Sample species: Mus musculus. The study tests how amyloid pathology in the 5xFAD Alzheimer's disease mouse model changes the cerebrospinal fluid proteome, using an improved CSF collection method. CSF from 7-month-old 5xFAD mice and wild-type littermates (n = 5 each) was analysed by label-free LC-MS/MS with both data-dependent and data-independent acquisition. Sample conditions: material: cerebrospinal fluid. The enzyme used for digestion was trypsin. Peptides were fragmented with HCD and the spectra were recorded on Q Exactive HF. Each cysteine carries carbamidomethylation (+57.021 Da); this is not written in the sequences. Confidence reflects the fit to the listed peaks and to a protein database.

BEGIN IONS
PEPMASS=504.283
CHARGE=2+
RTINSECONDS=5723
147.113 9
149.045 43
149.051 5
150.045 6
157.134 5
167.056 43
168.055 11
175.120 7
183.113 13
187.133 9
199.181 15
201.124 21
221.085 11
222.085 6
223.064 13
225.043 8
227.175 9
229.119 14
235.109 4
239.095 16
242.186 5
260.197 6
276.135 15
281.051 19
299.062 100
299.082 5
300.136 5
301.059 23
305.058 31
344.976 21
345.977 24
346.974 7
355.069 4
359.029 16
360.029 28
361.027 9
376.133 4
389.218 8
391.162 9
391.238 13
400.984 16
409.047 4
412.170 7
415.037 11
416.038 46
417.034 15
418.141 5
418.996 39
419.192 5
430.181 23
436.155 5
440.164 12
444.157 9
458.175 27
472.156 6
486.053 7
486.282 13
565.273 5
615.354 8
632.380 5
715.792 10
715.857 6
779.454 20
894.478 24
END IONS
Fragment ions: 894.478 = y_7, 201.124 = a_2, 779.454 = y_6, 229.119 = b_2, 391.238 = y_3, 147.113 = y_1, 615.354 = y_5-NH3, 260.197 = y_2, 632.380 = y_5, 242.186 = y_2-H2O
Rank 1: LDFQLMLK
Confidence: 90%
Molecular formula: C47H78N10O12S; Theoretical neutral mass: 1006.5521 Da; Explained intensity: 13%; Protein match: Semaphorin-6D (Sema6d, Q76KF0); Protein positions: 57-64; Taxon: Mus musculus; Measured neutral mass: 1006.551 Da